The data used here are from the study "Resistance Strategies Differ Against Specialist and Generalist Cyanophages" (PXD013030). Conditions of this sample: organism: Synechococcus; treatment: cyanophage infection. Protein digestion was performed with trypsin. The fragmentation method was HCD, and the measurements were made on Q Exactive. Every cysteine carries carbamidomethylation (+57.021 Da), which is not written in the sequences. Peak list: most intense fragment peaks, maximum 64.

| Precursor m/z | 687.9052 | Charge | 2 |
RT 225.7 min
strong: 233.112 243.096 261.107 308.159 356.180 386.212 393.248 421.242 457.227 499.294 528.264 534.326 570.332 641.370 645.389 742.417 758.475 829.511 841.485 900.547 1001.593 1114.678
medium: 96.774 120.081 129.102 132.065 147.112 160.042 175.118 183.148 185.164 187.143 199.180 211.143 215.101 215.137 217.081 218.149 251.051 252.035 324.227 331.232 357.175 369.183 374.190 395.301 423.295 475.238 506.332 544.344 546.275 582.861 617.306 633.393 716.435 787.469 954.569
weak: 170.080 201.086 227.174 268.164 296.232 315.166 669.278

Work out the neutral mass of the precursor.
By the relation M = (m/z − 1.00728) × 2, M is 1373.796 Da.

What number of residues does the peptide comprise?
It contains 13 residues.

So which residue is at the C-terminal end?
R, that is, arginine.

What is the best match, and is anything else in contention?
[-17.0265]-QVPLLVTAALPNR
Certainty: almost certain
Could also be: nothing close

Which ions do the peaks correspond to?
y1: 175.118
b3: 308.159
internal PLL: 324.227
y3-NH3: 369.183
y3: 386.212
a4: 393.248
b4: 421.242
internal VPLL: 423.295
y4: 499.294
a5: 506.332
b5: 534.326
y5: 570.332
y11 2+: 582.861
b6: 633.393
y6: 641.370
b7-H2O: 716.435
y7: 742.417
b8-H2O: 787.469
y8: 841.485
y9: 954.569

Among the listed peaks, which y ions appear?
y1, y3, y4, y5, y6, y7, y8, y9 and y11.